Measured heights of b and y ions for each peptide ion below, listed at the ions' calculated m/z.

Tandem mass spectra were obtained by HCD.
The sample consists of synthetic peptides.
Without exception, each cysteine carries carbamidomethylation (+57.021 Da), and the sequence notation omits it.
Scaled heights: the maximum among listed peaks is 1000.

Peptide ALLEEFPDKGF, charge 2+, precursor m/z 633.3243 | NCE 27
<peaks>
166.086 = 210 [y1]
185.128 = 560 [b2]
223.108 = 100 [y2]
282.145 = 30 [y5 2+]
298.213 = 260 [b3]
351.203 = 120 [y3]
427.255 = 150 [b4]
466.230 = 50 [y4]
484.722 = 20 [y8 2+]
541.264 = 220 [y9 2+]
550.785 = 30 [b10 2+]
556.298 = 130 [b5]
563.282 = 1000 [y5]
597.806 = 30 [y10 2+]
703.366 = 120 [b6]
710.351 = 680 [y6]
800.419 = 20 [b7]
839.393 = 560 [y7]
968.436 = 740 [y8]
1081.520 = 540 [y9]
1100.562 = 90 [b10]
1194.604 = 10 [y10]
</peaks>

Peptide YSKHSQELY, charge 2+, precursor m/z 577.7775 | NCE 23
<peaks>
182.081 = 120 [y1]
251.103 = 30 [b2]
295.165 = 150 [y2]
379.198 = 30 [b3]
424.208 = 20 [y3]
430.698 = 140 [b7 2+]
452.730 = 30 [y7 2+]
487.241 = 1000 [b8 2+]
496.246 = 100 [y8 2+]
516.257 = 30 [b4]
552.266 = 20 [y4]
603.289 = 30 [b5]
639.298 = 10 [y5]
731.347 = 40 [b6]
776.357 = 40 [y6]
860.390 = 170 [b7]
904.452 = 40 [y7]
973.474 = 90 [b8]
991.484 = 30 [y8]
</peaks>

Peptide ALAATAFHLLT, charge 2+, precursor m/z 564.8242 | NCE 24
<peaks>
120.066 = 210 [y1]
185.128 = 1000 [b2]
233.150 = 60 [y2]
256.166 = 660 [b3]
327.203 = 240 [b4]
346.234 = 20 [y3]
392.211 = 40 [b8 2+]
401.727 = 40 [y7 2+]
428.250 = 110 [b5]
437.245 = 20 [y8 2+]
448.753 = 210 [b9 2+]
472.764 = 80 [y9 2+]
483.293 = 100 [y4]
499.287 = 60 [b6]
505.295 = 130 [b10 2+]
529.306 = 40 [y10 2+]
630.361 = 190 [y5]
701.398 = 210 [y6]
783.415 = 70 [b8]
802.446 = 510 [y7]
873.483 = 420 [y8]
896.499 = 320 [b9]
944.520 = 940 [y9]
1009.583 = 170 [b10]
</peaks>

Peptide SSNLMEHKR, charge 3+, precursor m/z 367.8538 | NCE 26
<peaks>
175.071 = 406 [b2]
175.119 = 667 [y1]
289.114 = 58 [b3]
303.214 = 246 [y2]
350.682 = 420 [y5 2+]
402.198 = 261 [b4]
407.224 = 667 [y6 2+]
440.273 = 391 [y3]
464.245 = 1000 [y7 2+]
507.761 = 971 [y8 2+]
569.315 = 594 [y4]
700.356 = 985 [y5]
813.440 = 174 [y6]
</peaks>

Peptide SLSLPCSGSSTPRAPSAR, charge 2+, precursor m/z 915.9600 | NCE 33
<peaks>
175.119 = 520 [y1]
201.123 = 340 [b2]
246.156 = 60 [y2]
288.155 = 700 [b3]
430.241 = 350 [y4]
501.278 = 240 [y5]
587.302 = 50 [y12 2+]
715.844 = 1000 [y14 2+]
754.432 = 120 [y7]
772.386 = 80 [y15 2+]
815.902 = 260 [y16 2+]
1330.642 = 60 [b13]
1401.679 = 60 [b14]
1430.681 = 190 [y14]
</peaks>

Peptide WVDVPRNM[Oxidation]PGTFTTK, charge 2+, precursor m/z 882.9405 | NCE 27
<peaks>
248.160 = 143 [y2]
401.182 = 286 [b3]
633.319 = 286 [y11 2+]
682.853 = 1000 [y12 2+]
740.367 = 143 [y13 2+]
751.398 = 286 [y7]
1014.483 = 143 [b8]
1265.631 = 286 [y11]
</peaks>

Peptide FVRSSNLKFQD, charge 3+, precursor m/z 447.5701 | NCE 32
<peaks>
134.045 = 910 [y1]
202.126 = 90 [b3 2+]
247.144 = 70 [b2]
262.103 = 170 [y2]
289.158 = 100 [b5 2+]
402.722 = 70 [b7 2+]
403.245 = 190 [b3]
409.172 = 150 [y3]
466.769 = 290 [b8 2+]
490.277 = 110 [b4]
537.267 = 450 [y4]
540.303 = 380 [b9 2+]
547.783 = 200 [y9 2+]
577.309 = 380 [b5]
597.317 = 290 [y10 2+]
650.351 = 90 [y5]
691.352 = 1000 [b6]
804.436 = 530 [b7]
932.531 = 130 [b8]
</peaks>

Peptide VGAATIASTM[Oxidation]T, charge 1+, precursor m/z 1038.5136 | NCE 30
<peaks>
157.097 = 53 [b2]
228.134 = 421 [b3]
267.101 = 1000 [y2]
299.171 = 631 [b4]
368.149 = 790 [y3]
400.219 = 790 [b5]
455.181 = 421 [y4]
513.303 = 763 [b6]
526.218 = 658 [y5]
584.340 = 684 [b7]
639.302 = 395 [y6]
671.372 = 158 [b8]
740.349 = 158 [y7]
</peaks>

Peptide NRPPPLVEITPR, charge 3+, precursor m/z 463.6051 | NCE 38
<peaks>
175.119 = 260 [y1]
184.606 = 130 [b3 2+]
187.113 = 10 [y3 2+]
233.132 = 370 [b4 2+]
271.151 = 830 [b2]
272.172 = 330 [y2]
281.658 = 180 [b5 2+]
368.204 = 950 [b3]
373.219 = 270 [y3]
465.257 = 40 [b4]
486.303 = 670 [y4]
562.310 = 30 [b5]
615.346 = 900 [y5]
675.394 = 1000 [b6]
714.414 = 480 [y6]
774.462 = 80 [b7]
827.499 = 110 [y7]
903.505 = 80 [b8]
924.551 = 50 [y8]
</peaks>

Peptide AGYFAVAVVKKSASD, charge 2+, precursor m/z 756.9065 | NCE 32
<peaks>
129.066 = 20 [b2]
134.045 = 30 [y1]
221.077 = 150 [y2]
292.129 = 950 [b3]
379.146 = 30 [y4]
439.198 = 550 [b4]
452.759 = 110 [y9 2+]
502.293 = 260 [y10 2+]
507.241 = 580 [y5]
510.235 = 780 [b5]
537.811 = 220 [y11 2+]
609.303 = 310 [b6]
611.353 = 420 [b12 2+]
635.336 = 620 [y6]
646.872 = 50 [b13 2+]
680.340 = 240 [b7]
690.388 = 40 [b14 2+]
692.877 = 120 [y13 2+]
721.388 = 70 [y14 2+]
734.404 = 560 [y7]
779.409 = 100 [b8]
833.473 = 470 [y8]
878.477 = 30 [b9]
904.510 = 1000 [y9]
1003.578 = 500 [y10]
1074.615 = 390 [y11]
1134.667 = 30 [b11]
1221.684 = 110 [y12]
</peaks>

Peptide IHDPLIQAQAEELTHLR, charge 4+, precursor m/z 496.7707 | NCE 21
<peaks>
175.119 = 10 [y1]
251.150 = 40 [b2]
288.203 = 10 [y2]
288.661 = 30 [b5 2+]
345.203 = 120 [b6 2+]
366.177 = 50 [b3]
384.722 = 20 [y6 2+]
389.875 = 80 [y10 3+]
409.232 = 180 [b7 2+]
425.262 = 20 [y3]
432.562 = 130 [y11 3+]
444.751 = 90 [b8 2+]
449.243 = 70 [y7 2+]
463.230 = 50 [b4]
470.256 = 70 [y12 3+]
484.762 = 300 [y8 2+]
508.780 = 20 [b9 2+]
526.310 = 40 [y4]
548.791 = 320 [y9 2+]
576.314 = 780 [b5]
584.309 = 1000 [y10 2+]
648.339 = 650 [y11 2+]
689.398 = 250 [b6]
704.881 = 70 [y12 2+]
768.436 = 30 [y6]
817.457 = 70 [b7]
888.494 = 20 [b8]
897.479 = 30 [y7]
968.516 = 40 [y8]
</peaks>

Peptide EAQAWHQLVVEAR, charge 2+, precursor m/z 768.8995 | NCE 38
<peaks>
175.119 = 370 [y1]
201.087 = 90 [b2]
246.156 = 790 [y2]
329.146 = 410 [b3]
375.199 = 140 [y3]
400.183 = 210 [b4]
474.267 = 210 [y4]
476.272 = 210 [y8 2+]
569.312 = 30 [y9 2+]
573.336 = 300 [y5]
586.262 = 50 [b5]
686.420 = 580 [y6]
723.321 = 90 [b6]
814.478 = 860 [y7]
851.379 = 70 [b7]
951.537 = 1000 [y8]
964.464 = 60 [b8]
1063.532 = 10 [b9]
1137.616 = 370 [y9]
1162.600 = 10 [b10]
1208.653 = 220 [y10]
1336.712 = 20 [y11]
</peaks>

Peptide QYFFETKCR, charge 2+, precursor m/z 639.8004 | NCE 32
<peaks>
175.119 = 484 [y1]
292.129 = 306 [b2]
335.150 = 194 [y2]
420.705 = 177 [y6 2+]
439.198 = 194 [b3]
463.245 = 210 [y3]
494.239 = 339 [y7 2+]
564.292 = 791 [y4]
693.335 = 839 [y5]
840.403 = 936 [y6]
987.472 = 1000 [y7]
</peaks>

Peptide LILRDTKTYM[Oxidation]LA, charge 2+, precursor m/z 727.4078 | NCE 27
<peaks>
227.175 = 250 [b2]
350.174 = 500 [y3]
611.388 = 500 [b5]
626.342 = 750 [b10 2+]
682.884 = 1000 [b11 2+]
712.435 = 250 [b6]
840.530 = 750 [b7]
1104.641 = 500 [b9]
</peaks>